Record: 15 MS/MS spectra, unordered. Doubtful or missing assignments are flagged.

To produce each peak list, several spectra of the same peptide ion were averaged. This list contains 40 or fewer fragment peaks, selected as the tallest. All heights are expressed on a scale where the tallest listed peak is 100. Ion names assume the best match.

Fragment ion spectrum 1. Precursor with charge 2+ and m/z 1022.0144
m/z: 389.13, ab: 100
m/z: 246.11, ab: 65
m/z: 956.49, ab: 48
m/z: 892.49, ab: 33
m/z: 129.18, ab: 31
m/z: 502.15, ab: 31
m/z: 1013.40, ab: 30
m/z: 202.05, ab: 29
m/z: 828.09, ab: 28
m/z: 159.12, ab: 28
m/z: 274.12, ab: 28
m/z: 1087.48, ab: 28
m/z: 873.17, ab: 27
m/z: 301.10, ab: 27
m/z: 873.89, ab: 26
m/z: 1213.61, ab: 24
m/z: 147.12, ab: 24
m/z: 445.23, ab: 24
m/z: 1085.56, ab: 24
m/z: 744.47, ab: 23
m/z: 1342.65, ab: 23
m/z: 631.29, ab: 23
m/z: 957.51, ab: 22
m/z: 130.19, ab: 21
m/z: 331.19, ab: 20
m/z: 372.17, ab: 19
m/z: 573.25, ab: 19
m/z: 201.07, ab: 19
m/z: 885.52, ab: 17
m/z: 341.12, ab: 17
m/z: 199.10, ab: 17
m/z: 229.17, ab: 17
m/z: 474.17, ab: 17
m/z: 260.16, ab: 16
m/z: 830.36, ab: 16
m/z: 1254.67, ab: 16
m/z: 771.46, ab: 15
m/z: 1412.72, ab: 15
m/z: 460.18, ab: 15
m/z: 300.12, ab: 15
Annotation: y1 +K = 147.12 | y2 +I = 260.16 | y3 +A = 331.19 | y4 +N = 445.23 | y5 +W = 631.29 | y6 +I = 744.47 | y8 +PD = 956.49 | y9 +E = 1085.56 | y10 +K = 1213.61 | y11 +E = 1342.65 | y13^2 +AQ = 771.46 | y14^2 +L = 828.09 | y15^2 +D = 885.52 | b2 +C[Carbamidomethyl]I = 274.12 | b3 +D = 389.13 | b4 +L = 502.15 | b5 +A = 573.25 | b7 +QE = 830.36 | b9 +KE = 1087.48 | b12 +PDI = 1412.72 | b15^2 +WNA = 892.49 | y1-H2O = 129.18 | a2 = 246.11 | a4 = 474.17 | parent-H2O^2 = 1013.40 | imm(W) = 159.12 | y8 isotope = 957.51
Sequence: C[Carbamidomethyl]IDLAQEKEPDIWNAIK
Certainty: secure, 99%
Alternatives: none
Monoisotopic mass: 2042.0143 Da | Share of listed intensity explained: 75%

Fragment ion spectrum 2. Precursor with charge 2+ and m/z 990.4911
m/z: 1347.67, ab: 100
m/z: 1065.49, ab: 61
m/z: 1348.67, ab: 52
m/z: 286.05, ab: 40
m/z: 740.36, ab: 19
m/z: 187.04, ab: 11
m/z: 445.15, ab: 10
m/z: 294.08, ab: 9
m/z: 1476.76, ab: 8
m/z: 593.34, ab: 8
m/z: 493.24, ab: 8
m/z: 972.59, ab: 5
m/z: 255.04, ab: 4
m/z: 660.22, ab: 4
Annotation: y2 +FK = 294.08 | y5 +ADL = 593.34 | y6 +F = 740.36 | y9 +PLD = 1065.49 | y12 +PGQ = 1347.67 | y13 +E = 1476.76 | b3 +AVD = 286.05 | y12 isotope = 1348.67
Sequence: AVDAFEPGQPLDFADLFK
Certainty: probable, 90%
Alternatives: none
Monoisotopic mass: 1978.9676 Da | Share of listed intensity explained: 88%

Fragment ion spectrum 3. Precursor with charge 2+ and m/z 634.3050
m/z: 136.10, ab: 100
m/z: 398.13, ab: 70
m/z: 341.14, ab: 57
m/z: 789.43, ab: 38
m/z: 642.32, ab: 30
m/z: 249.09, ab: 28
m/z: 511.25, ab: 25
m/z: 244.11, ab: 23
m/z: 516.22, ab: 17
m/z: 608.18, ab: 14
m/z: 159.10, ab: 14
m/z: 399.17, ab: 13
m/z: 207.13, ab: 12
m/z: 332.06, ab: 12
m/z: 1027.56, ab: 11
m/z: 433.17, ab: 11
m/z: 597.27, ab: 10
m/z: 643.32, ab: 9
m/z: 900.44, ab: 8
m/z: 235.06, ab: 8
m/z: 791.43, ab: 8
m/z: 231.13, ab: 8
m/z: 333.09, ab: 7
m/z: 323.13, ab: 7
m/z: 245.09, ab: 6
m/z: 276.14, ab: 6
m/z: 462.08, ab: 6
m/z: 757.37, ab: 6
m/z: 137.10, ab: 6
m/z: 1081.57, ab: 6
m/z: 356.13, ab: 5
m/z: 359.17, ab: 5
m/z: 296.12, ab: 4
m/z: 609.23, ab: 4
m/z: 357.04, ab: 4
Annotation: y2 +PK = 244.11 | y3 +P = 341.14 | y4 +G = 398.13 | y5 +I = 511.25 | y6 +M = 642.32 | y7 +F = 789.43 | y9 +YE = 1081.57 | b6 = 757.37 | y3-H2O = 323.13 | y8-H2O = 900.44 | b3-H2O = 332.06 | b4-NH3 = 462.08 | b5-H2O = 608.18 | a2 = 159.10 | imm(Y) = 136.10 | y4 isotope = 399.17 | b5-H2O isotope = 609.23 | y6 isotope = 643.32
Sequence: EGYEFMIGPPK
Certainty: secure, 99%
Alternatives: none
Monoisotopic mass: 1266.5955 Da | Share of listed intensity explained: 74%

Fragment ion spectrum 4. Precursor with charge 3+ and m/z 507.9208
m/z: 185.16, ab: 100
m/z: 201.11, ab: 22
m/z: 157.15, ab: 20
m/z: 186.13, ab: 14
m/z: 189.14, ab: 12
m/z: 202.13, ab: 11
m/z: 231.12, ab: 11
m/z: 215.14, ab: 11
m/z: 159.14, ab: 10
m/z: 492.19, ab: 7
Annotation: y1-H2O = 157.15
Sequence: C[Carbamidomethyl]FVRPSGTEDVVR
Certainty: uncertain, 60%
Alternatives: none

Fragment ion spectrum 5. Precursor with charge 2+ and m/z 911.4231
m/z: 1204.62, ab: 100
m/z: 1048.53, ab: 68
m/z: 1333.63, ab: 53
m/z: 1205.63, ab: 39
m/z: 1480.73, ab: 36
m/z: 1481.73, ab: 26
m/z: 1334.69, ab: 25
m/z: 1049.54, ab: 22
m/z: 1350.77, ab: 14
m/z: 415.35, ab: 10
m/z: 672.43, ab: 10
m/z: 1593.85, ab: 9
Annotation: y8 = 1048.53 | y10 +GV = 1204.62 | y11 +E = 1333.63 | y12 +F = 1480.73 | y13 +L = 1593.85 | y3-H2O = 415.35 | y8 isotope = 1049.54 | y10 isotope = 1205.63 | y11 isotope = 1334.69 | y12 isotope = 1481.73
Sequence: EVLFEGVEEEVEEER
Certainty: probable, 90%
Alternatives: none
Monoisotopic mass: 1820.8316 Da | Share of listed intensity explained: 94%

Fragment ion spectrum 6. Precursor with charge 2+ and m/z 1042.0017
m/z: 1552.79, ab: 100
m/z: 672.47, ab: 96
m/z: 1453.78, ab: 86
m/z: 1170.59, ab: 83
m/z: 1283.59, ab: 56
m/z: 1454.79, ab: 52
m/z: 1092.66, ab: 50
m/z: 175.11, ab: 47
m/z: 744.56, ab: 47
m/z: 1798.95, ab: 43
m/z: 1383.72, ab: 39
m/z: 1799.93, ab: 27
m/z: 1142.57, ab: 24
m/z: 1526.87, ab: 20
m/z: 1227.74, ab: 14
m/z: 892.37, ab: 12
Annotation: y1 +R = 175.11 | y6 = 672.47 | y10 = 1092.66 | y14 = 1526.87 | y18 = 1798.95 | a16 = 1383.72 | y18 isotope = 1799.93
Sequence: AAAAGGTGGC[Carbamidomethyl]GC[Carbamidomethyl]HIVAVPFPGR
Certainty: uncertain, 60%
Alternatives: none

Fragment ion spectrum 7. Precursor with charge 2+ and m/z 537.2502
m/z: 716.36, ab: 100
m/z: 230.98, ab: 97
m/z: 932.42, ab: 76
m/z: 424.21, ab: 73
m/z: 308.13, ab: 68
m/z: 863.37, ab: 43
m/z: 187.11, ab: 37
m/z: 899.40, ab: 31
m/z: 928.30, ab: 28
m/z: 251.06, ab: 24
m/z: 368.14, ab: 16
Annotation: b2 +DD = 230.98
Sequence: DDM[Oxidation]GHILEK
Certainty: uncertain, 60%
Alternatives: none

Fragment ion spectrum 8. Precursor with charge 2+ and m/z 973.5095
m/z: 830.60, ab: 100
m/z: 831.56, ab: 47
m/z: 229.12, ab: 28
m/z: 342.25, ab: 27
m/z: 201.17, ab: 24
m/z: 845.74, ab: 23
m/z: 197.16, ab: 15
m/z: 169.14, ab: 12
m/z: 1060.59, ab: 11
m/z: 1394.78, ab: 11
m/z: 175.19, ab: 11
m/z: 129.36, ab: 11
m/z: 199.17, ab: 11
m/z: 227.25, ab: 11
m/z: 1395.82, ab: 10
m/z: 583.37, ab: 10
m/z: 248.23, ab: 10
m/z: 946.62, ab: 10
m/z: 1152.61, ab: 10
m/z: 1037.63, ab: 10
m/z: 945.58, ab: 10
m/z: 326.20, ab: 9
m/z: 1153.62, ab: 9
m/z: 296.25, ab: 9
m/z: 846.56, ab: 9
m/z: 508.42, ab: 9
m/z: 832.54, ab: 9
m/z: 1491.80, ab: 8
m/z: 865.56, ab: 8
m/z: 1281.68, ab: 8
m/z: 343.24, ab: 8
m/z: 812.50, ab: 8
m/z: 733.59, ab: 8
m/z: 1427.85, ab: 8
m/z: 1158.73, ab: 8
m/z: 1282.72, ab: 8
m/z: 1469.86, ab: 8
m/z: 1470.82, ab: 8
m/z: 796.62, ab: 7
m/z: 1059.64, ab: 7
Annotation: y2 +TK = 248.23 | y4 +FI = 508.42 | y6 +PQ = 733.59 | y7 +P = 830.60 | y8 +D = 945.58 | y9 +D = 1060.59 | y14 = 1491.80 | b2 +DI = 229.12 | b3 +I = 342.25 | y7-H2O = 812.50 | a2 = 201.17 | y7 isotope = 831.56
Sequence: DIILGSSSLDDPPQFITK
Certainty: secure, 99%
Alternatives: none
Monoisotopic mass: 1945.0044 Da | Share of listed intensity explained: 51%

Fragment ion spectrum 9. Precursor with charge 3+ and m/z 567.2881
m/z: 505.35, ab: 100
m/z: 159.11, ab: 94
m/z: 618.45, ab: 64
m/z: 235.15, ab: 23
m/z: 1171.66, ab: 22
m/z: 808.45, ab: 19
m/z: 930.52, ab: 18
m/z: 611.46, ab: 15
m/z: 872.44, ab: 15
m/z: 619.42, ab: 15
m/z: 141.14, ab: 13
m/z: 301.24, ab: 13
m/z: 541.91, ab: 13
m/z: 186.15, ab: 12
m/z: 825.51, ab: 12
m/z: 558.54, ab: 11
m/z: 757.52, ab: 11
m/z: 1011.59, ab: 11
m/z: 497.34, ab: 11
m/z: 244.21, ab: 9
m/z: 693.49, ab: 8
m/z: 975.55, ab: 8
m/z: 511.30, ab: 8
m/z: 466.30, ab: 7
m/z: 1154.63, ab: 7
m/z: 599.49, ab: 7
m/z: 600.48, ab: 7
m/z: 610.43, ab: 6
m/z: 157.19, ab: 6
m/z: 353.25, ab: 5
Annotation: y5 = 505.35 | y6 +I = 618.45 | y10 = 975.55 | y12 +PV = 1171.66 | y15^2 +DVK = 757.52 | b10 = 1011.59 | b11^2 +A = 541.91 | y2-H2O = 186.15 | y3-H2O = 301.24 | y12-NH3 = 1154.63 | b5-H2O = 511.30 | b10-H2O^2 = 497.34 | a2 = 159.11 | y6 isotope = 619.42
Sequence: DADVKPVGDNAISVDGK
Certainty: probable, 90%
Alternatives: none
Monoisotopic mass: 1698.8424 Da | Share of listed intensity explained: 68%

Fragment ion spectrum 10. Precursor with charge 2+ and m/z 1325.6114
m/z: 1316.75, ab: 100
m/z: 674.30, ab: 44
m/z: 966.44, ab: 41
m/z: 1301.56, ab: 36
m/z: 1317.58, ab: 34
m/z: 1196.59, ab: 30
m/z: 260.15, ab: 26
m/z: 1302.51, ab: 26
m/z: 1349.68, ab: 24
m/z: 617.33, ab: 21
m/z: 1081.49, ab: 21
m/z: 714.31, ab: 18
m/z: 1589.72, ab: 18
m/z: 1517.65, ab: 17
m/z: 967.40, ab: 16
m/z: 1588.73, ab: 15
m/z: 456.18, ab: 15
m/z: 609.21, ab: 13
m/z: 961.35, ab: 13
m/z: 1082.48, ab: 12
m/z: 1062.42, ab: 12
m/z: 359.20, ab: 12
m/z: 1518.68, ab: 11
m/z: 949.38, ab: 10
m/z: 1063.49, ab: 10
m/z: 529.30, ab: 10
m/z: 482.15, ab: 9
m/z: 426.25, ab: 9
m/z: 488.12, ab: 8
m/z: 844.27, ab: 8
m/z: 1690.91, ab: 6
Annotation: y2 +LK = 260.15 | y6 = 617.33 | y7 +G = 674.30 | y9 +YE = 966.44 | y10 +D = 1081.49 | y12 +GY = 1301.56 | y14 +TD = 1517.65 | y15 +A = 1588.73 | b8 = 961.35 | b9 +T = 1062.42 | b12 +ATD = 1349.68 | y4-NH3 = 456.18 | y9-NH3 = 949.38 | b4-H2O = 426.25 | a5 = 529.30 | y3 or a3 = 359.20 | parent-H2O^2 = 1316.75 | y9 isotope = 967.40 | y10 isotope = 1082.48 | y12 isotope = 1302.51 | y14 isotope = 1518.68 | y15 isotope = 1589.72
Sequence: EKEGLEQFTATDGYDYEGGSNVLK
Certainty: probable, 90%
Alternatives: none
Monoisotopic mass: 2649.2082 Da | Share of listed intensity explained: 79%

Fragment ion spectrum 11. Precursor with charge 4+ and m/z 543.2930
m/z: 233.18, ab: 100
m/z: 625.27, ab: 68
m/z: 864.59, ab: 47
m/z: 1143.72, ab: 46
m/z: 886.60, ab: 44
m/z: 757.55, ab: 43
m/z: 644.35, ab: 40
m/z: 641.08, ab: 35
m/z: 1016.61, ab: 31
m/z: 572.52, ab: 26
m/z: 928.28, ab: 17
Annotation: y5 = 644.35 | y6 +L = 757.55 | y7 +E = 886.60 | y9 +KE = 1143.72 | y9^2 = 572.52 | y10^2 +H = 641.08 | y15^3 = 625.27 | y15-H2O^2 = 928.28
Sequence: ALLFETQSHKEELELNLR
Certainty: probable, 90%
Alternatives: none
Monoisotopic mass: 2169.1430 Da | Share of listed intensity explained: 64%

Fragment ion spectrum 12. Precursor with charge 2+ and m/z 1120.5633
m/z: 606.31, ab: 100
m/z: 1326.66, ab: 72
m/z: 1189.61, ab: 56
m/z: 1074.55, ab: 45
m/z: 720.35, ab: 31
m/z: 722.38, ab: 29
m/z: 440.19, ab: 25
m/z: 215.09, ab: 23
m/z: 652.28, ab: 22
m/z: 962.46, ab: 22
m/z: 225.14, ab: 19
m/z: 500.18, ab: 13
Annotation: y6 = 720.35 | y10 = 1074.55 | y11 +D = 1189.61 | y12 +H = 1326.66 | b5-H2O = 440.19
Sequence: EAGEAETLLHDLGIADPFSVR
Certainty: uncertain, 60%
Alternatives: none

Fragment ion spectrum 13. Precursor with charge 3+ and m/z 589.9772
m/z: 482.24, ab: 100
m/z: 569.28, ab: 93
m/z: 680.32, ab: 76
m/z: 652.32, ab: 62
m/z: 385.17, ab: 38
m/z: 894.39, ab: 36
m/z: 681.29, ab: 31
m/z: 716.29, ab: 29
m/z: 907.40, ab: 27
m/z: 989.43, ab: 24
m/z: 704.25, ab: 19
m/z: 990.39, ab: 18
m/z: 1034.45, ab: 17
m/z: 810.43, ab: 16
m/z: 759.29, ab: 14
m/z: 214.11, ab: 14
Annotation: y3 +PLR = 385.17 | y4 +P = 482.24 | y5 +S = 569.28 | y6 +M[Oxidation] = 716.29 | y9 +DGT = 989.43 | b7 = 680.32 | b9 +VD = 894.39 | b11-H2O = 1034.45 | a3 = 214.11 | a7 = 652.32 | b7 isotope = 681.29 | y9 isotope = 990.39
Sequence: ALGRPNAVDGTM[Oxidation]SPPLR
Certainty: probable, 90%
Alternatives: none
Monoisotopic mass: 1766.9098 Da | Share of listed intensity explained: 88%

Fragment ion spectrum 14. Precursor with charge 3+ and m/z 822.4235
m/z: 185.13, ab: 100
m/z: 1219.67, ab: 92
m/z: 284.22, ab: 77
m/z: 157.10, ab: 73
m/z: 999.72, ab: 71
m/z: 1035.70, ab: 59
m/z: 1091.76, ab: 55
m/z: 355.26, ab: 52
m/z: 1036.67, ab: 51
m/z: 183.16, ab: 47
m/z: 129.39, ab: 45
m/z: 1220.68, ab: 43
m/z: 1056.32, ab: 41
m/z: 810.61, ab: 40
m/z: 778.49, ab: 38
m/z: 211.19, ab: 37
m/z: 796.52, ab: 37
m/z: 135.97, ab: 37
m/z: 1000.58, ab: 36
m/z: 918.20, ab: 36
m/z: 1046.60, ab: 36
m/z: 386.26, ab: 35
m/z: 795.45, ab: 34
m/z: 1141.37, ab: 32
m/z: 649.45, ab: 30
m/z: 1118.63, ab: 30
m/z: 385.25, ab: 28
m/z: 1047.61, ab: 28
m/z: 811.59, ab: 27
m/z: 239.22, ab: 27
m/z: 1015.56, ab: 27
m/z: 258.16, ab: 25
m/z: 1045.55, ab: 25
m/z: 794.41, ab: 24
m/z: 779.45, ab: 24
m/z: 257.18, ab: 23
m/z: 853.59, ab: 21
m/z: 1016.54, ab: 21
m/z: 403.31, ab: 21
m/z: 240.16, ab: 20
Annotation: y3 +QQK = 403.31 | y5 +FV = 649.45 | y6 +E = 778.49 | y9 +SAV = 1035.70 | y11 +PS = 1219.67 | y15^2 = 853.59 | y16^2 +E = 918.20 | y17^2 +Y = 999.72 | y18^2 +L = 1056.32 | y19^2 +A = 1091.76 | y20^2 +V = 1141.37 | b2 +AL = 185.13 | b3 +V = 284.22 | b4 +A = 355.26 | b10 = 1118.63 | y2-H2O = 257.18 | y2-NH3 = 258.16 | y3-H2O = 385.25 | y3-NH3 = 386.26 | a2 = 157.10 | imm(Y) = 135.97 | y6 isotope = 779.45 | y11 isotope = 1220.68
Sequence: ALVALYEENDKPSSAVEFVQQK
Certainty: secure, 99%
Alternatives: none
Monoisotopic mass: 2464.2486 Da | Share of listed intensity explained: 65%

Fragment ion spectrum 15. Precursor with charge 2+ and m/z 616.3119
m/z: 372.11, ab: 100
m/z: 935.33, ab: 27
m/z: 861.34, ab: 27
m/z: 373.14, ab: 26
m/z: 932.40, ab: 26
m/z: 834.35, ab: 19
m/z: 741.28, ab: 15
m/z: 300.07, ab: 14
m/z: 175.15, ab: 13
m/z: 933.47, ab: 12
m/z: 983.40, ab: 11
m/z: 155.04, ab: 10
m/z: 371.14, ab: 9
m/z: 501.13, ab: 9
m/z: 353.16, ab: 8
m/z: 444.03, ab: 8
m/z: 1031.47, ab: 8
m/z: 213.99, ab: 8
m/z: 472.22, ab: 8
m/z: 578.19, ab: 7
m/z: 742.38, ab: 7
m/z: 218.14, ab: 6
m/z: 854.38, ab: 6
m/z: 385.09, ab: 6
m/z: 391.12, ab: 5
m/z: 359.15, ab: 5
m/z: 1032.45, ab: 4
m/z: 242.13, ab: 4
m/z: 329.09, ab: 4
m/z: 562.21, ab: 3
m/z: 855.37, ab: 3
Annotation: y2 +AK = 218.14 | y4 +PG = 372.11 | y9 = 861.34 | y10 +A = 932.40 | y11 +V = 1031.47 | b3 +EAV = 300.07 | b4 +A = 371.14 | b4-H2O = 353.16 | y4 isotope = 373.14 | y10 isotope = 933.47 | y11 isotope = 1032.45
Sequence: EAVASSDTVPGAK
Certainty: probable, 90%
Alternatives: none
Monoisotopic mass: 1230.6092 Da | Share of listed intensity explained: 58%

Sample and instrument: The sample is from Zea mays. Spectra were acquired by HCD fragmentation. Fragment masses are of low resolution, good to about 0.5 m/z.